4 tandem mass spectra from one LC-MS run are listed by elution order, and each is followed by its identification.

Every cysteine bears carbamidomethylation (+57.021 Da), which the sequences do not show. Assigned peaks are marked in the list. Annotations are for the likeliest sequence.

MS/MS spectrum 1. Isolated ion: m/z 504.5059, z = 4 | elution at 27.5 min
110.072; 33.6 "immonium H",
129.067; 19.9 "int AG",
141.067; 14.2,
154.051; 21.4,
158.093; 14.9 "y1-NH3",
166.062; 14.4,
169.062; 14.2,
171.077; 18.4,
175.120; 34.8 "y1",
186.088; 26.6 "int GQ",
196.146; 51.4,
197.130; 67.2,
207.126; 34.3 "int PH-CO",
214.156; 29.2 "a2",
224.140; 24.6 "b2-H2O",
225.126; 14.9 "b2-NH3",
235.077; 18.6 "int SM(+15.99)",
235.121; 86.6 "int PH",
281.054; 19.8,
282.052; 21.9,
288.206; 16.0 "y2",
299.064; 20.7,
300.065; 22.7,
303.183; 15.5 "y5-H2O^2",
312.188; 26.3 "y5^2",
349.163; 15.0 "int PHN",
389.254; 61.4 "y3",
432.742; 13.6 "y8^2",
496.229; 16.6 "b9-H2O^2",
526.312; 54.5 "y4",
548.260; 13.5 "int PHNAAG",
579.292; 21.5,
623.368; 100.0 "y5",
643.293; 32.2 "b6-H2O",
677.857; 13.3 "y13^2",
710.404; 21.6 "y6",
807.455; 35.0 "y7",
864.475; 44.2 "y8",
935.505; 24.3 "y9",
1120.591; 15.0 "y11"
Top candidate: QLSM(+15.99)GQPHNAAGPSPHTLR
How sure: 99%
Error: +7.0 ppm | From protein: Rho GTPase-activating protein 17 (ARHGAP17, Q68EM7)

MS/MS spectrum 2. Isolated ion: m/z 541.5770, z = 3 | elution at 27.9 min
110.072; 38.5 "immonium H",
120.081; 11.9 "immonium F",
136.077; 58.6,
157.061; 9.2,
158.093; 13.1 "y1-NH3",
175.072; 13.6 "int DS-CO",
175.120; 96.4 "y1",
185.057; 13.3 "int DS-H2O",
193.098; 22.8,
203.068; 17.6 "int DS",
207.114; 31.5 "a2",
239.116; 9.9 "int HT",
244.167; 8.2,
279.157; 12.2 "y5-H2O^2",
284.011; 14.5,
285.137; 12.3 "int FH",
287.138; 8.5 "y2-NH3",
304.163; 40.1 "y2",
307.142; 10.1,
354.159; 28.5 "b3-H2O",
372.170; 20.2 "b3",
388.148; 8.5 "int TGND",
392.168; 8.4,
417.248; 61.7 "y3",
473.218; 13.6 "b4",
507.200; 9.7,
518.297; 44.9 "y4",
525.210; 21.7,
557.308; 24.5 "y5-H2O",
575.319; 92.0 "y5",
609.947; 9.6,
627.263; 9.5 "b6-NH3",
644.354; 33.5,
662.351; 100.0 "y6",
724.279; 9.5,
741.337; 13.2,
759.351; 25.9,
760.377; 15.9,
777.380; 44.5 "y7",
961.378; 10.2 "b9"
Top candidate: SFHTGNDSDSGTLER
How sure: 99%
Error: +7.6 ppm | From protein: Rho GTPase-activating protein 17 (ARHGAP17, Q68EM7)

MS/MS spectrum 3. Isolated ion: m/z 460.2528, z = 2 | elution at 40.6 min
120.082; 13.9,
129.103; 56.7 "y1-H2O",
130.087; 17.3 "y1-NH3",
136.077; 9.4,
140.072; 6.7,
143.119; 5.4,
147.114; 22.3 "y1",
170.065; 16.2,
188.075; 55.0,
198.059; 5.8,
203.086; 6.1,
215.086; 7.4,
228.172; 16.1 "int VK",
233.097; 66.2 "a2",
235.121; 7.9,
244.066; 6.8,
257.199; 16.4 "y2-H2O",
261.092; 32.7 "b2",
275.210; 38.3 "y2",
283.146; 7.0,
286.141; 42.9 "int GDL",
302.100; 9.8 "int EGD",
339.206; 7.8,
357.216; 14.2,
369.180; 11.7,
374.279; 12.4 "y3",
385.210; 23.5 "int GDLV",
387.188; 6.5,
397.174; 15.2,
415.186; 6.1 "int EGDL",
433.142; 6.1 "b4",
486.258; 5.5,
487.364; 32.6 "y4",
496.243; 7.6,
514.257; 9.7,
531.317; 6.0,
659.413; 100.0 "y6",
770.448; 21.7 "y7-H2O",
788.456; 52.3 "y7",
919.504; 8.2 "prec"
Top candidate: MEGDLVKK
How sure: 99%
Error: +7.2 ppm | From protein: Rho GTPase-activating protein 17 (ARHGAP17, Q68EM7)

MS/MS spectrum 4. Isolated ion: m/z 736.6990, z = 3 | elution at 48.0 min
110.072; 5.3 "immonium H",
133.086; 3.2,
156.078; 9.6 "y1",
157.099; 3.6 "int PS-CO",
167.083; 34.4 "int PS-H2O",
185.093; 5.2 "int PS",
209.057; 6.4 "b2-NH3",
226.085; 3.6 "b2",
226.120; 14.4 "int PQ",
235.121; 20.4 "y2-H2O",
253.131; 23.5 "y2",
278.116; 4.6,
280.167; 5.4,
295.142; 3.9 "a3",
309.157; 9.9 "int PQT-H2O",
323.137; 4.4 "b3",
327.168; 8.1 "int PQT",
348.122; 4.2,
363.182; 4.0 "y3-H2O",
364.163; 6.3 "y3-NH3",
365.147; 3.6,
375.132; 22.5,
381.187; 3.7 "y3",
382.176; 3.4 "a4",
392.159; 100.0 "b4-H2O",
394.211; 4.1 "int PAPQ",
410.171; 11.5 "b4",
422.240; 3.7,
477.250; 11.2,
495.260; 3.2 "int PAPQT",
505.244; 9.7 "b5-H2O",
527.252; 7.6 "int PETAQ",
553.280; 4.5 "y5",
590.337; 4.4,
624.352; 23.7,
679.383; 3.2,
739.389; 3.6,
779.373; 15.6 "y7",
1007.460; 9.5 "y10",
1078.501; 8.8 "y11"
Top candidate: (-17.03)-QNPSLPAPQTLAGGNPETAQPH
How sure: 90%
Error: +6.5 ppm | From protein: Rho GTPase-activating protein 17 (ARHGAP17, Q68EM7)

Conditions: The sample was sourced from Homo sapiens. Frag. method: HCD.